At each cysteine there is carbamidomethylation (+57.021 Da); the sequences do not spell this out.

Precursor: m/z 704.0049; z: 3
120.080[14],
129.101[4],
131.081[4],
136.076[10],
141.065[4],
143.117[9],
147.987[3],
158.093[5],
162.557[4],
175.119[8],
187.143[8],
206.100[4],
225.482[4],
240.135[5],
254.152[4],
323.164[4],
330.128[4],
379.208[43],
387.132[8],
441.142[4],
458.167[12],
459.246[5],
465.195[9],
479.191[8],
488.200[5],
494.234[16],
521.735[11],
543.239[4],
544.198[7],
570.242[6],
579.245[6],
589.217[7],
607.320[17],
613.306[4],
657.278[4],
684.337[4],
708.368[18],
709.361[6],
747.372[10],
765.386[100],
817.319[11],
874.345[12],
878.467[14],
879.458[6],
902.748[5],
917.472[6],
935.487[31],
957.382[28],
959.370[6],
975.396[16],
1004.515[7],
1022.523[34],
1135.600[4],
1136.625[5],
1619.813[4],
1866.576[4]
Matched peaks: 175.119 [y1] | 379.208 [y3] | 494.234 [y4] | 607.320 [y5] | 708.368 [y6] | 765.386 [y7] | 878.467 [y8] | 935.487 [y9] | 1022.523 [y10] | 1135.600 [y11] | 387.132 [b3] | 458.167 [b4] | 589.217 [b5] | 817.319 [b7] | 874.345 [b8] | 975.396 [b9] | 158.093 [y1-NH3] | 747.372 [y7-H2O] | 917.472 [y9-H2O] | 459.246 [y9-H2O++] | 1004.515 [y10-H2O] | 957.382 [b9-H2O] | 120.080 [immonium F]
Candidates, best first: {"CPEAMDLGTLSGIGTLDGFR": "99%"}
Modifications: only the fixed ones
Elemental formula: C89H144N24O31S2
Precursor mass error: +2.7 ppm
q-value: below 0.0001
Source protein: Fibrinogen alpha chain (FGA, P02671)
Residues: 491-510
Observed mass: 2108.993 Da

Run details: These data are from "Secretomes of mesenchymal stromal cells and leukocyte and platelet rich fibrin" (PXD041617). Material from Homo sapiens was analysed. Experimental condition: material: L-PRF conditioned medium; extract: conditioned medium, 3 kDa ultrafiltration. Proteins were subjected to digestion with trypsin. The instrument in this experiment was LTQ Orbitrap Elite; ions were fragmented by HCD.